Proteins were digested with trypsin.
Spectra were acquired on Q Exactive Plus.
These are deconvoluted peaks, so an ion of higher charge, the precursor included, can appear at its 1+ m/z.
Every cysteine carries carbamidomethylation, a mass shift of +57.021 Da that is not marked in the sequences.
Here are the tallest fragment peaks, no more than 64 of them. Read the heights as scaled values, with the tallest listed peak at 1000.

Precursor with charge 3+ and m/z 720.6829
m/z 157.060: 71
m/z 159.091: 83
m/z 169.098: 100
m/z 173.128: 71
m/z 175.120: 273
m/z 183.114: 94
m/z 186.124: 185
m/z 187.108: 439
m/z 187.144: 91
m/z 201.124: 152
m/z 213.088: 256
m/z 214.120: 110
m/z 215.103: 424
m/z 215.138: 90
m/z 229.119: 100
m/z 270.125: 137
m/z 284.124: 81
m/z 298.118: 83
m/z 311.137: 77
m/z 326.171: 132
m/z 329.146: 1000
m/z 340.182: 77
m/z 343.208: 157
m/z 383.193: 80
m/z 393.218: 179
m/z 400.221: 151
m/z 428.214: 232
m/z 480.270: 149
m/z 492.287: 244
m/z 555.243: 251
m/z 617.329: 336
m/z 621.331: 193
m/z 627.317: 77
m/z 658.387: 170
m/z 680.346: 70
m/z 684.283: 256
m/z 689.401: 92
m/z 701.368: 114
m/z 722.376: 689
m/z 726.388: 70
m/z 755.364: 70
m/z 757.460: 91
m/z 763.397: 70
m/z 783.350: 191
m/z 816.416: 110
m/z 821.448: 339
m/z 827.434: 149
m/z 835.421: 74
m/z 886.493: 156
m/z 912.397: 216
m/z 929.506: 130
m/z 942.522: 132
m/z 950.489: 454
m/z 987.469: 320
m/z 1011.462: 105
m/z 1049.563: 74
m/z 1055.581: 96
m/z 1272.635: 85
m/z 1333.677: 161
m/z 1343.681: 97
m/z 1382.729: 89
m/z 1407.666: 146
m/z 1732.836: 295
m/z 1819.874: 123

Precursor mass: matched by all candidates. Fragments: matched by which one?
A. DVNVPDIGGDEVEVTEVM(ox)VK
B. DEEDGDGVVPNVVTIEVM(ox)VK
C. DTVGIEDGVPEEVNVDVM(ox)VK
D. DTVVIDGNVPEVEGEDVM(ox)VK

A, that is, DVNVPDIGGDEVEVTEVM(ox)VK. A count of matched b and y ions gives 12 for A, 3 for B, 2 for C and 2 for D.

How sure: 0.99
Annotation:
393.218: y_3
492.287: y_4
621.331: y_5
722.376: y_6
821.448: y_7
950.489: y_8
1049.563: y_9
1407.666: y_13
1732.836: y_16
215.103: b_2
329.146: b_3
428.214: b_4
886.493: y_8-CH4SO
1343.681: y_13-CH4SO
311.137: b_3-H2O
187.108: a_2
400.221: a_4
173.128: int. VT-CO
183.114: int. VT-H2O
186.124: int. VN-CO
201.124: int. VT
213.088: int. PD
214.120: int. VN
229.119: int. DI
326.171: int. PDI
383.193: int. PDIG
555.243: int. PDIGGD